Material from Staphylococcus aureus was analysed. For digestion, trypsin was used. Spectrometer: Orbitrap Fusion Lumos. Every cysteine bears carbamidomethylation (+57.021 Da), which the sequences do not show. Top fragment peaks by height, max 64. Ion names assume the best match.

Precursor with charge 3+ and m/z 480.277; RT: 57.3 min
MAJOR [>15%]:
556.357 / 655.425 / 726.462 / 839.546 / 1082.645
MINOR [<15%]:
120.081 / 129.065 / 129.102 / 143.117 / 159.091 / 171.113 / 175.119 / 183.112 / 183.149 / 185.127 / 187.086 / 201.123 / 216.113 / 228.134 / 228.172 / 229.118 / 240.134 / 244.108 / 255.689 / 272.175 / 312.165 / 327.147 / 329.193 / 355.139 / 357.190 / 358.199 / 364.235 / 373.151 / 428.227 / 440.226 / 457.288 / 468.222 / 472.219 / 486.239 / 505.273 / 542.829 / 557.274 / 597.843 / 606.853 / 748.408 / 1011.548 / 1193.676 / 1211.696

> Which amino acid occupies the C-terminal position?
R = arginine.

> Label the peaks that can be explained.
- 175.12: y1 +R
- 329.19: y3 +PG
- 457.29: y4 +K
- 556.36: y5 +V
- 655.43: y6 +V
- 726.46: y7 +A
- 839.55: y8 +I
- 1082.65: y10 +GW
- 1211.70: y11 +E
- 129.07: b2 +GA
- 228.13: b3 +V
- 312.17: y3-NH3
- 1193.68: y11-H2O
- 143.12: internal-AV-CO
- 171.11: internal-AV
- 185.13: internal-IA
- 201.12: internal-VE-CO
- 216.11: internal-GW-CO
- 228.17: internal-VK
- 229.12: internal-VE
- 244.11: internal-GW
- 355.14: internal-EGW-H2O
- 357.19: internal-GWI
- 373.15: internal-EGW
- 428.23: internal-GWIA
- 472.22: internal-VEGW
- 159.09: W immonium

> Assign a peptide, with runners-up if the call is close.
{"GAVEGWIAVVKPGR": "99%"}

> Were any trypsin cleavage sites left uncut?
There are none.